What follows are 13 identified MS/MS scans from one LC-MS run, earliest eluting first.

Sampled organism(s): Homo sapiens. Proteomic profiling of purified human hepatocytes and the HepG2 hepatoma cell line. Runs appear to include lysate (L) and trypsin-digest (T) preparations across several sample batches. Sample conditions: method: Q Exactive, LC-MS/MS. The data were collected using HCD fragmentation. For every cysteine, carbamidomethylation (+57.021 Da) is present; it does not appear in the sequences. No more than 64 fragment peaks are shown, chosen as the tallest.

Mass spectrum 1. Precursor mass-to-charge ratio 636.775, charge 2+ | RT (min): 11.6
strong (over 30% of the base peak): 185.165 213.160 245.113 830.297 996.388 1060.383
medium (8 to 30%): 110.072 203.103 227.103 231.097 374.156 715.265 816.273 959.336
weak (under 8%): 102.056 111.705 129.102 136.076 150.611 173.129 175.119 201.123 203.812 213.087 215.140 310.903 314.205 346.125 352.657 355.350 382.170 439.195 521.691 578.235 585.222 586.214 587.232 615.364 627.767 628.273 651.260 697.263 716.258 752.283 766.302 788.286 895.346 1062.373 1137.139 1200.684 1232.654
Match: VLTEDEM[+15.9949]GHPE (0.99)
Bond coverage: 8 of 10
Taxon: Homo sapiens
Labelled peaks: 102.056 (immonium E), 110.072 (immonium H), 185.165 (a2), 203.103 (internal-TE-CO), 213.087 (internal-TE-H2O), 213.160 (b2), 215.140 (internal-LT), 227.103 (y2-H2O), 231.097 (internal-TE), 245.113 (y2), 314.205 (b3), 346.125 (internal-TED), 382.170 (y3), 439.195 (y4), 521.691 (y9-H2O²⁺), 578.235 (y10-H2O²⁺), 587.232 (y10²⁺), 627.767 (prec-H2O²⁺), 628.273 (prec-H2O²⁺ isotope), 697.263 (y6-H2O), 715.265 (y6), 830.297 (y7), 959.336 (y8), 996.388 (y9-CH4SO), 1060.383 (y9)

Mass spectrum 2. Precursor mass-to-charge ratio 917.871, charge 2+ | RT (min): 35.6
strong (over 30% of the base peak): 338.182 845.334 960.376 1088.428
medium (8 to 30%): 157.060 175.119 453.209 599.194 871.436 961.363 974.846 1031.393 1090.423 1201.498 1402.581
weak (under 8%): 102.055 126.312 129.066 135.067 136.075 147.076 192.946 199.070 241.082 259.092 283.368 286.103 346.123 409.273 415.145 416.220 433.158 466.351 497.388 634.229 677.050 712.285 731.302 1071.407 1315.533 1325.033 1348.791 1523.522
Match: SSEESNLGAN[+0.9840]NYDDYR (0.95)
Bond coverage: 11 of 15
Taxon: Homo sapiens
Labelled peaks: 102.055 (immonium E), 129.066 (internal-GA), 136.075 (immonium Y), 147.076 (a2), 157.060 (b2-H2O), 175.119 (y1), 241.082 (internal-EE-H2O), 259.092 (internal-EE), 286.103 (b3-H2O), 338.182 (y2), 346.123 (internal-SEE), 415.145 (b4-H2O), 433.158 (b4), 453.209 (y3), 634.229 (b6), 731.302 (y5), 845.334 (y6), 960.376 (y7), 1031.393 (y8), 1071.407 (y9-NH3), 1088.428 (y9), 1201.498 (y10), 1315.533 (y11), 1402.581 (y12)

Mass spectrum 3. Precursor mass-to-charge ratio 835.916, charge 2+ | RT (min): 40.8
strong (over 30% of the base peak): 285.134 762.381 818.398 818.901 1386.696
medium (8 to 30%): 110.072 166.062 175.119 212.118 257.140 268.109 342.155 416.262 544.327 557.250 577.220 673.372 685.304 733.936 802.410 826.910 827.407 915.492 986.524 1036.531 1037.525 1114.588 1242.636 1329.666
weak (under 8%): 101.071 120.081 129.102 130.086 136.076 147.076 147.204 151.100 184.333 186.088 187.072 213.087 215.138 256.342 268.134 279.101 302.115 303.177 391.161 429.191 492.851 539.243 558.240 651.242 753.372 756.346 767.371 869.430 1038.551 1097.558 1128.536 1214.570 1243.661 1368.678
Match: FHGSQQALEEQLQR (0.99)
Bond coverage: 13 of 13
Taxon: Homo sapiens
Labelled peaks: 101.071 (immonium Q), 110.072 (immonium H), 120.081 (immonium F), 175.119 (y1), 257.140 (a2), 285.134 (b2), 303.177 (y2), 342.155 (b3), 416.262 (y3), 429.191 (b4), 539.243 (b5-H2O), 544.327 (y4), 557.250 (b5), 673.372 (y5), 685.304 (b6), 753.372 (y13-H2O²⁺), 756.346 (b7), 762.381 (y13²⁺), 802.410 (y6), 826.910 (prec-H2O²⁺), 827.407 (prec-NH3²⁺), 869.430 (b8), 915.492 (y7), 986.524 (y8), 1097.558 (y9-NH3), 1114.588 (y9), 1242.636 (y10), 1329.666 (y11), 1368.678 (b12), 1386.696 (y12)

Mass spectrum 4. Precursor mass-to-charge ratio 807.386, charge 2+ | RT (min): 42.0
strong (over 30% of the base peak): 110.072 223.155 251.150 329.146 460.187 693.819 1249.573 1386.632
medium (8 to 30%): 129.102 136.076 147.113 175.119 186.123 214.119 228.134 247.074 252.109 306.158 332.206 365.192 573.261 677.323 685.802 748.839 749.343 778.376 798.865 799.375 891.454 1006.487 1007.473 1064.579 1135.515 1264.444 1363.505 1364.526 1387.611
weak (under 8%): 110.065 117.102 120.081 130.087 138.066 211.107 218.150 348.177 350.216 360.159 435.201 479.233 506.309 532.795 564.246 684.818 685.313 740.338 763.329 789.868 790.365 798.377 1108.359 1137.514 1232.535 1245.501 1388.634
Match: VQHNEDITLEEMR (0.99)
Bond coverage: 11 of 12
Taxon: Homo sapiens
Labelled peaks: 110.072 (immonium H), 175.119 (y1), 211.107 (b2-NH3), 228.134 (b2), 252.109 (internal-HN), 306.158 (y2), 365.192 (b3), 435.201 (y3), 479.233 (b4), 564.246 (y4), 677.323 (y5), 684.818 (y11-H2O²⁺), 693.819 (y11²⁺), 748.839 (y12-H2O²⁺), 749.343 (y12-H2O²⁺ isotope), 778.376 (y6), 798.377 (prec-H2O²⁺), 798.865 (prec-NH3²⁺), 891.454 (y7), 1006.487 (y8), 1232.535 (y10-NH3), 1249.573 (y10), 1386.632 (y11)

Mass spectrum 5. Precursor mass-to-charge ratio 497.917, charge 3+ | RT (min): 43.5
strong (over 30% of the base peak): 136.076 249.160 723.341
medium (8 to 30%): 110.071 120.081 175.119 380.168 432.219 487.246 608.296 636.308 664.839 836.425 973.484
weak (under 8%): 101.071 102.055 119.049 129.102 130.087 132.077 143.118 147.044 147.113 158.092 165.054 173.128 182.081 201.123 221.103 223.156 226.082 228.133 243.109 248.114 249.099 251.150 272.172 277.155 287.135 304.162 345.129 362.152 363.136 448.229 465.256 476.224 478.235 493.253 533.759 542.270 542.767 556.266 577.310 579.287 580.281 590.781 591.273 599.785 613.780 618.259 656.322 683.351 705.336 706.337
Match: YLNQHLSGFGAER (0.99)
Bond coverage: 10 of 12
Taxon: Homo sapiens
Labelled peaks: 101.071 (immonium Q), 102.055 (immonium E), 110.071 (immonium H), 120.081 (immonium F), 136.076 (immonium Y), 158.092 (y1-NH3), 173.128 (internal-LS-CO), 175.119 (y1), 201.123 (internal-LS), 223.156 (internal-HL-CO), 228.133 (internal-LN), 243.109 (internal-NQ), 249.160 (a2), 251.150 (internal-HL), 277.155 (b2), 287.135 (y2-NH3), 304.162 (y2), 380.168 (internal-NQH), 432.219 (y4), 487.246 (y9²⁺), 493.253 (internal-LNQH), 542.270 (y10-H2O²⁺), 542.767 (y10-NH3²⁺), 579.287 (y5), 599.785 (y11-NH3²⁺), 608.296 (y11²⁺), 636.308 (y6), 664.839 (y12²⁺), 705.336 (y7-H2O), 723.341 (y7), 836.425 (y8), 973.484 (y9)

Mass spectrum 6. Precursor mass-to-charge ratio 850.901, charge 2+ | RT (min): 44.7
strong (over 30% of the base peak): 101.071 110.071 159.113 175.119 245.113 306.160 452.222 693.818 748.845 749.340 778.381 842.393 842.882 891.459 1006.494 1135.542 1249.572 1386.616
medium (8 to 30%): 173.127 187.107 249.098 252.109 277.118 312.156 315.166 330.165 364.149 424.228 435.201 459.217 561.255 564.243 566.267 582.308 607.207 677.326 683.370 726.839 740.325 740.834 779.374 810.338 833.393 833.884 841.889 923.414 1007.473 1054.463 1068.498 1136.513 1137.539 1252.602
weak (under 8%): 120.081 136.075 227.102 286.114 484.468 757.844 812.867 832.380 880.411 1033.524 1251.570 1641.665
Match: SVQHNEDITLEEMR (0.99)
Bond coverage: 12 of 13
Taxon: Homo sapiens
Labelled peaks: 101.071 (immonium Q), 110.071 (immonium H), 159.113 (a2), 175.119 (y1), 187.107 (b2), 252.109 (internal-HN), 306.160 (y2), 312.156 (internal-DIT-H2O), 315.166 (b3), 330.165 (internal-DIT), 424.228 (a4), 435.201 (y3), 452.222 (b4), 564.243 (y4), 566.267 (b5), 677.326 (y5), 693.818 (y11²⁺), 748.845 (y12-H2O²⁺), 749.340 (y12-NH3²⁺), 757.844 (y12²⁺), 778.381 (y6), 810.338 (b7), 841.889 (prec-H2O²⁺), 842.393 (prec-NH3²⁺), 891.459 (y7), 923.414 (b8), 1006.494 (y8), 1137.539 (b10), 1249.572 (y10), 1386.616 (y11)

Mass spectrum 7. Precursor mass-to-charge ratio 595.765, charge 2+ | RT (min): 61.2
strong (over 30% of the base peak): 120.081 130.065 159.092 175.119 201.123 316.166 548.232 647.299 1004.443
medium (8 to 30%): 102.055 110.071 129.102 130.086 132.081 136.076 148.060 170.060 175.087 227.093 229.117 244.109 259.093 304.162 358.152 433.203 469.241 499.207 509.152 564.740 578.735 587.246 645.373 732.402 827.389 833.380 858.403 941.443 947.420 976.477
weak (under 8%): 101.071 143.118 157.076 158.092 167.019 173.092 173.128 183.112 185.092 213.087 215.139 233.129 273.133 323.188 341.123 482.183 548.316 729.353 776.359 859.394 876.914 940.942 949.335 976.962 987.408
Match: WGNWVDEER (0.99)
Bond coverage: 8 of 8
Taxon: Homo sapiens
Labelled peaks: 102.055 (immonium E), 158.092 (y1-NH3), 159.092 (immonium W), 175.119 (y1), 244.109 (b2), 259.093 (internal-EE), 304.162 (y2), 341.123 (b3-NH3), 358.152 (b3), 433.203 (y3), 548.232 (y4), 587.246 (prec-NH3²⁺), 647.299 (y5), 833.380 (y6), 947.420 (y7), 1004.443 (y8)

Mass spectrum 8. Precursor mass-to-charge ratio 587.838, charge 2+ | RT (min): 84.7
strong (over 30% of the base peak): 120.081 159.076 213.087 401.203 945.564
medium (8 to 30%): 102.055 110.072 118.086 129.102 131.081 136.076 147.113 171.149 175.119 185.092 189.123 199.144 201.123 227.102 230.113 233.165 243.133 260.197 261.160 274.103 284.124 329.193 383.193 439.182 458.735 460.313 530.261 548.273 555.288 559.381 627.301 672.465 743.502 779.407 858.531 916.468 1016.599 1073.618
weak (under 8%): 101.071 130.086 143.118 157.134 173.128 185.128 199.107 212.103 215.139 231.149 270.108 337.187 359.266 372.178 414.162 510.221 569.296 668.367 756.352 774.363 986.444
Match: TGASDAIVTVLK (0.99)
Bond coverage: 11 of 11
Taxon: Homo sapiens
Labelled peaks: 129.102 (y1-H2O), 130.086 (y1-NH3), 131.081 (a2), 147.113 (y1), 159.076 (b2), 212.103 (b3-H2O), 230.113 (b3), 260.197 (y2), 274.103 (internal-ASD), 359.266 (y3), 414.162 (b5-H2O), 460.313 (y4), 559.381 (y5), 672.465 (y6), 743.502 (y7), 858.531 (y8), 945.564 (y9), 1016.599 (y10), 1073.618 (y11)

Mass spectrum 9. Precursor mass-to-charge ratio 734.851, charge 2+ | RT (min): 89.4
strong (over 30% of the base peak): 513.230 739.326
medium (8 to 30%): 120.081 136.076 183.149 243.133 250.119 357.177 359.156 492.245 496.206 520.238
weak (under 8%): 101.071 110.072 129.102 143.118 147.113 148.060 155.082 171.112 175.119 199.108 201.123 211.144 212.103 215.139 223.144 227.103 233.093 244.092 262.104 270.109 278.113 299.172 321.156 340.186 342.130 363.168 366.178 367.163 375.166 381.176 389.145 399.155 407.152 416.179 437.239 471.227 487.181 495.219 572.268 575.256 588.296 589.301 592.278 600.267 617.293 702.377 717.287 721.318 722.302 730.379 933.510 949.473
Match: LENYPIPEPGPNE (0.99)
Bond coverage: 10 of 12
Taxon: Homo sapiens
Labelled peaks: 136.076 (immonium Y), 148.060 (y1), 155.082 (internal-PG), 183.149 (internal-PI-CO), 199.108 (internal-PE-CO), 211.144 (internal-PI), 212.103 (internal-PN), 215.139 (a2), 227.103 (internal-PE), 243.133 (b2), 244.092 (y2-H2O), 250.119 (internal-NY-CO), 262.104 (y2), 278.113 (internal-NY), 340.186 (internal-IPE), 342.130 (y3-NH3), 357.177 (b3), 359.156 (y3), 366.178 (internal-PGPN), 375.166 (internal-NYP), 381.176 (internal-PEPG), 399.155 (y4-NH3), 416.179 (y4), 437.239 (internal-PIPE), 492.245 (a4), 495.219 (y5-H2O), 496.206 (y5-NH3), 513.230 (y5), 520.238 (b4), 589.301 (a5), 600.267 (b5-NH3), 617.293 (b5), 721.318 (y7-H2O), 722.302 (y7-NH3), 730.379 (b6), 739.326 (y7)

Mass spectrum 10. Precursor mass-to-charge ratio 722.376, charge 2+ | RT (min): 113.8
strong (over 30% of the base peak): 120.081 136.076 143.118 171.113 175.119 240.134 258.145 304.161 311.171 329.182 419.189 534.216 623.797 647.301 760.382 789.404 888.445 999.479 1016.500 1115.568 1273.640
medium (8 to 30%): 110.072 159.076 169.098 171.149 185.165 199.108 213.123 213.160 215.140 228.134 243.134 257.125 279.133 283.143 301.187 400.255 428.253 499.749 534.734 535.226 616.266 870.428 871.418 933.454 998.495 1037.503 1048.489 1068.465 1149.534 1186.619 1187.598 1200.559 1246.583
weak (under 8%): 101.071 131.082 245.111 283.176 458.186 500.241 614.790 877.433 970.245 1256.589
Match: AVSAVQQLLDDER (0.99)
Bond coverage: 11 of 12
Taxon: Homo sapiens
Labelled peaks: 101.071 (immonium Q), 131.082 (internal-SA-CO), 143.118 (a2), 159.076 (internal-SA), 171.113 (b2), 175.119 (y1), 228.134 (internal-VQ), 240.134 (b3-H2O), 257.125 (internal-QQ), 258.145 (b3), 301.187 (a4), 304.161 (y2), 311.171 (b4-H2O), 329.182 (b4), 400.255 (a5), 419.189 (y3), 428.253 (b5), 499.749 (y8-H2O²⁺), 500.241 (y8-NH3²⁺), 534.216 (y4), 647.301 (y5), 760.382 (y6), 870.428 (y7-H2O), 871.418 (y7-NH3), 888.445 (y7), 998.495 (y8-H2O), 999.479 (y8-NH3), 1016.500 (y8), 1115.568 (y9), 1273.640 (y11)
Probable co-eluting peptide: VVPTDGSPWLSMR/2 at m/z 722.87, with 789.404 (y6), 1048.489 (y9), 1149.534 (y10), 1246.583 (y11)

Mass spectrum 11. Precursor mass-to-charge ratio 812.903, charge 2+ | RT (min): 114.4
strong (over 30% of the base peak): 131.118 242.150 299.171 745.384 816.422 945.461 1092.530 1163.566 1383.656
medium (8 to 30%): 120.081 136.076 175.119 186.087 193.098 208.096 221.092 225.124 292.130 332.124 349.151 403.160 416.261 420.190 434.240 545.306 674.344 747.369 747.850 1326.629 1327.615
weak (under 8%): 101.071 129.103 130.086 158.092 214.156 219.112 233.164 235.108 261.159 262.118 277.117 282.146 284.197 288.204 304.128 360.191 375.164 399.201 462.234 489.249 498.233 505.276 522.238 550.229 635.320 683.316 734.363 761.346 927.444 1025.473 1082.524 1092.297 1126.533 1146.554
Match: LQGYAFEAAEEQLR (0.99)
Bond coverage: 12 of 13
Taxon: Homo sapiens
Labelled peaks: 101.071 (immonium Q), 120.081 (immonium F), 136.076 (immonium Y), 158.092 (y1-NH3), 175.119 (y1), 186.087 (internal-QG), 193.098 (internal-GY-CO), 214.156 (a2), 219.112 (internal-AF), 221.092 (internal-GY), 225.124 (b2-NH3), 235.108 (internal-YA), 242.150 (b2), 277.117 (internal-FE), 282.146 (b3-NH3), 288.204 (y2), 292.130 (internal-GYA), 299.171 (b3), 349.151 (internal-QGY), 416.261 (y3), 420.190 (internal-QGYA), 434.240 (a4), 462.234 (b4), 545.306 (y4), 674.344 (y5), 683.316 (y12-H2O²⁺), 745.384 (y6), 747.850 (y13-NH3²⁺), 816.422 (y7), 927.444 (y8-H2O), 945.461 (y8), 1092.530 (y9), 1146.554 (y10-NH3), 1163.566 (y10), 1326.629 (y11), 1383.656 (y12)

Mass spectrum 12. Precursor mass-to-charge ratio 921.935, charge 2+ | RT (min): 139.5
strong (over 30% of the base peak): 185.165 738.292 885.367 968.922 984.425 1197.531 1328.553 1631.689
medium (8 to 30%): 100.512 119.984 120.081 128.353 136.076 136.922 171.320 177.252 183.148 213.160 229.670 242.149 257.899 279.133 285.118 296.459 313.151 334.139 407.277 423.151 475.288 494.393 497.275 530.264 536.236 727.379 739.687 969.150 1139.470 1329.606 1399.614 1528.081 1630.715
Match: VLSGSAMNVVFSEDEMK (0.90)
Bond coverage: 7 of 16
Taxon: Homo sapiens
Labelled peaks: 120.081 (immonium F), 185.165 (a2), 213.160 (b2), 497.275 (b6-H2O), 738.292 (y6), 885.367 (y7), 984.425 (y8), 1197.531 (y10), 1328.553 (y11), 1399.614 (y12), 1630.715 (y15)

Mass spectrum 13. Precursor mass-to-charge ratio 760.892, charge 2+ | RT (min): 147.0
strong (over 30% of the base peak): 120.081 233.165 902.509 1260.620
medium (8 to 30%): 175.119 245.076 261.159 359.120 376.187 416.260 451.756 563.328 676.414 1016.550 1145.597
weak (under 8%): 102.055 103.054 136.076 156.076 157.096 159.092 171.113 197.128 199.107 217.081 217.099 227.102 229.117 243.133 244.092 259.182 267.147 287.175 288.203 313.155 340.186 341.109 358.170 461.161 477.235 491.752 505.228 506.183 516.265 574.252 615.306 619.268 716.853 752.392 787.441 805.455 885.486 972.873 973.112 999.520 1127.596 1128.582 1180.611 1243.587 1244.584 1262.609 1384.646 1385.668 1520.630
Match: FIDENPELFQLR (0.99)
Bond coverage: 10 of 11
Taxon: Homo sapiens
Labelled peaks: 102.055 (immonium E), 120.081 (immonium F), 175.119 (y1), 199.107 (internal-PE-CO), 217.081 (internal-DE-CO), 227.102 (internal-PE), 229.117 (internal-ID), 233.165 (a2), 243.133 (internal-EL), 244.092 (internal-EN), 245.076 (internal-DE), 261.159 (b2), 288.203 (y2), 340.186 (internal-PEL), 341.109 (internal-DEN-H2O), 359.120 (internal-DEN), 376.187 (b3), 416.260 (y3), 451.756 (y7²⁺), 477.235 (a4), 505.228 (b4), 563.328 (y4), 619.268 (b5), 676.414 (y5), 787.441 (y6-H2O), 805.455 (y6), 885.486 (y7-NH3), 902.509 (y7), 999.520 (y8-NH3), 1016.550 (y8), 1145.597 (y9), 1243.587 (y10-NH3), 1244.584 (y10-NH3 isotope), 1260.620 (y10)